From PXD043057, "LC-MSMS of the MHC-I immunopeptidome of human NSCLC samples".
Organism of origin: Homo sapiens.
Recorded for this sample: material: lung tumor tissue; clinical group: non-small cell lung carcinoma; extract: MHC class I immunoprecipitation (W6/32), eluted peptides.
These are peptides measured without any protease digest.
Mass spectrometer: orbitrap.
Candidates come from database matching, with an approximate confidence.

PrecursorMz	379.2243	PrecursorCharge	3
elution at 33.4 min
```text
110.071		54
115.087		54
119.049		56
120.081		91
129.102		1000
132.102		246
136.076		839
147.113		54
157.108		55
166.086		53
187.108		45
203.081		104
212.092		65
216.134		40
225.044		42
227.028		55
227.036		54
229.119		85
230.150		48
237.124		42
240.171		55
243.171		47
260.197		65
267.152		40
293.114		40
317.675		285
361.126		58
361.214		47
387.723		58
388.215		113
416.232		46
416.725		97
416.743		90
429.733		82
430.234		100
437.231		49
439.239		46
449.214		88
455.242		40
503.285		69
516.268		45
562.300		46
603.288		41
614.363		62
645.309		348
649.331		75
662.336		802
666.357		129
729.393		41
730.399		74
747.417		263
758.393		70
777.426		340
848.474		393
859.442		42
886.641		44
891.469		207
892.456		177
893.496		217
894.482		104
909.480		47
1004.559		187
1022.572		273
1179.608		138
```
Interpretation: RRYGELTKL
ID confidence: 99%
Mods: none; Formula: C50H86N16O14; Precursor error: +0.1 ppm; Intensity explained: 34%; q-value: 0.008; Protein: Coiled-coil and C2 domain-containing protein 1A (CC2D1A, Q6P1N0); Location: 574-582; Species: Homo sapiens
Annotation:
```text
110.071		54 (none)
115.087		54 (none)
119.049		56 (none)
120.081		91 (none)
129.102		1000 (none)
132.102		246 (y1)
136.076		839 (Imm-Y)
147.113		54 (none)
157.108		55 (b2^2)
166.086		53 (none)
187.108		45 (none)
203.081		104 (none)
212.092		65 (none)
216.134		40 (none)
225.044		42 (none)
227.028		55 (none)
227.036		54 (none)
229.119		85 (none)
230.150		48 (none)
237.124		42 (none)
240.171		55 (none)
243.171		47 (y2-NH3)
260.197		65 (y2)
267.152		40 (b4^2)
293.114		40 (none)
317.675		285 (none)
361.126		58 (none)
361.214		47 (none)
387.723		58 (none)
388.215		113 (b6^2)
416.232		46 (none)
416.725		97 (none)
416.743		90 (none)
429.733		82 (b7-H2O^2)
430.234		100 (none)
437.231		49 (none)
439.239		46 (none)
449.214		88 (none)
455.242		40 (none)
503.285		69 (none)
516.268		45 (b4-NH3)
562.300		46 (none)
603.288		41 (none)
614.363		62 (none)
645.309		348 (b5-NH3)
649.331		75 (none)
662.336		802 (b5)
666.357		129 (none)
729.393		41 (none)
730.399		74 (none)
747.417		263 (none)
758.393		70 (b6-NH3)
777.426		340 (none)
848.474		393 (none)
859.442		42 (b7-NH3)
886.641		44 (none)
891.469		207 (none)
892.456		177 (none)
893.496		217 (none)
894.482		104 (none)
909.480		47 (none)
1004.559		187 (b8)
1022.572		273 (none)
1179.608		138 (none)
```